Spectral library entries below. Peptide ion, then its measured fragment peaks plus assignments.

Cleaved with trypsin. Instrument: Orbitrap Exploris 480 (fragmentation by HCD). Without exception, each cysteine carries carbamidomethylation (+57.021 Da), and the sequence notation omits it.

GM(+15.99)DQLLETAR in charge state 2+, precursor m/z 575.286
104.053 , 16 = imm M
110.071 , 39
120.081 , 25
124.039 , 35
129.102 , 43
136.076 , 14
145.097 , 17
147.113 , 20
157.097 , 22
169.133 , 22
173.092 , 15
175.120 , 27 = y1
185.092 , 25
188.038 , 20
197.129 , 20
205.065 , 22 = b2
209.139 , 27
235.108 , 19
237.135 , 24
296.171 , 20
298.176 , 25
347.204 , 16 = y3
443.735 , 24
444.229 , 16
476.246 , 29 = y4
476.764 , 100
589.329 , 51 = y5
645.307 , 15
702.416 , 32 = y6
723.372 , 14
738.356 , 38
758.387 , 19
809.414 , 14
830.471 , 18 = y7
851.438 , 26
886.463 , 20
913.404 , 36
945.498 , 54 = y8
952.524 , 17
964.521 , 14
P(correct): 90%

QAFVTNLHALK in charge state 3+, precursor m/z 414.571
101.071 , 10 = a1
110.071 , 22 = imm H
120.081 , 100 = imm F
129.102 , 24 = y1-H2O
130.086 , 11 = y1-NH3
136.075 , 11
141.102 , 6
147.113 , 19 = y1
155.081 , 16
157.133 , 9
169.097 , 9
172.108 , 7 = a2
175.119 , 14
199.180 , 24
201.124 , 9
203.121 , 9
216.097 , 19
217.133 , 11
219.149 , 20
221.128 , 8
227.174 , 7
245.128 , 9
272.171 , 12
315.165 , 9 = internal VTN
340.695 , 55
344.976 , 9
398.736 , 15 = y7^2+
448.274 , 8 = y8^2+
468.292 , 13 = y4
487.343 , 7
512.293 , 16
571.313 , 6
581.378 , 8 = y5
583.329 , 37
599.348 , 6
603.310 , 37
680.383 , 18
695.426 , 12 = y6
716.400 , 14
796.463 , 22 = y7
P(correct): 99%

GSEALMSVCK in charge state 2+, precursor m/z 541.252
102.055 , 45 = imm E
110.071 , 26
117.066 , 21 = a2
127.050 , 31 = b2-H2O
129.102 , 38 = y1-H2O
136.076 , 75
145.061 , 36 = b2
147.113 , 35 = y1
157.134 , 15
175.119 , 29
201.087 , 18 = internal EA
203.066 , 23
207.113 , 83
235.107 , 35
237.122 , 22
244.164 , 18
256.092 , 50 = b3-H2O
274.103 , 31 = b3
276.167 , 18
307.143 , 63 = y2
327.128 , 15 = b4-H2O
345.140 , 28 = b4
389.256 , 22
406.212 , 16 = y3
493.243 , 63 = y4
502.336 , 23
532.261 , 14
573.371 , 44
624.283 , 100 = y5
660.370 , 21
720.311 , 20
720.420 , 16
733.382 , 15
737.368 , 74 = y6
775.393 , 24
808.406 , 61 = y7
816.417 , 17
833.400 , 20
846.432 , 48
937.448 , 16 = y8
P(correct): 99%

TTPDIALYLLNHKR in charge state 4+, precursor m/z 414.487
130.086 , 50
136.076 , 100 = imm Y
147.113 , 21
157.097 , 17
157.133 , 38 = internal IA-CO
175.107 , 29 = a2
175.121 , 15 = y1
185.092 , 14 = b2-H2O
185.128 , 19 = internal IA
185.164 , 17
189.087 , 15
197.128 , 14
199.181 , 25
203.102 , 40 = b2
213.087 , 67 = internal PD
217.082 , 27
249.159 , 56 = internal LY-CO
256.093 , 16
277.154 , 31 = internal LY
326.170 , 34 = internal PDI
334.202 , 26 = y5^2+
343.124 , 20
390.744 , 44 = y6^2+
396.151 , 27
405.759 , 45
440.273 , 18 = y3
472.277 , 65 = y7^2+
474.291 , 22
528.266 , 18 = b5
528.818 , 36 = y8^2+
529.327 , 16
554.315 , 49 = y4
581.296 , 15 = b6-H2O
587.375 , 23
602.361 , 19
616.289 , 19
644.433 , 24
667.400 , 69 = y5
780.485 , 34 = y6
943.548 , 18 = y7
P(correct): 99%